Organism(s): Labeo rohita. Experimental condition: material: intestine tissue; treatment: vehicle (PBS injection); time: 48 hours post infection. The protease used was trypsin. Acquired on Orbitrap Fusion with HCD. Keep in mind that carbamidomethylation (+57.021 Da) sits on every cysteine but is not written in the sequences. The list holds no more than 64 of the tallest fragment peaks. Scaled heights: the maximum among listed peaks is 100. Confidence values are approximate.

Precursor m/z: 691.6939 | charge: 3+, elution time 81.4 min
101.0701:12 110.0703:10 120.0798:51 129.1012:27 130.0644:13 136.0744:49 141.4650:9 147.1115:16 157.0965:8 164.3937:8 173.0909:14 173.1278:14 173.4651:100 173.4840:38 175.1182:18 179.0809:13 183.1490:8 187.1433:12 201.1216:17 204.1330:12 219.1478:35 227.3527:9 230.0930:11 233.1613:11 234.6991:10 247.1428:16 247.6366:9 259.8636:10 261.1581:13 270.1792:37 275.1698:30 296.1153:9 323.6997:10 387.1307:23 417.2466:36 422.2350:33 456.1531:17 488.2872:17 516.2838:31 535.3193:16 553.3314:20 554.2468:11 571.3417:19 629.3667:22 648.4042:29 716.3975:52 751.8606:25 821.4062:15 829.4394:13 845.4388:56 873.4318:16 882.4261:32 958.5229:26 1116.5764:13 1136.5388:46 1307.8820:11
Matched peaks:
175.12	y1
516.28	y4
629.37	y5
716.40	y6
845.44	y7
958.52	y8
751.86	y13++
201.12	b2
571.34	b6
553.33	b6-H2O
173.13	a2
387.13	int PCE
101.07	immonium Q
Leading candidate: LSGLTVPCESALESIQNVR
Assignment confidence: 90%
Modified residues: only the fixed ones
Error: +1.3 ppm
Matched intensity: 27%
Cleavages seen: 8 of 18
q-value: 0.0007
Protein: Polyamine deacetylase HDAC10 (H4Q32_018711, A0ABQ8LCZ0)
Location: 237-255
Protein's organism: Labeo rohita
Measured neutral mass: 2072.060 Da
Order not shown by the fragments: L1-S2, G3-V6, P7-A11, Q16-V18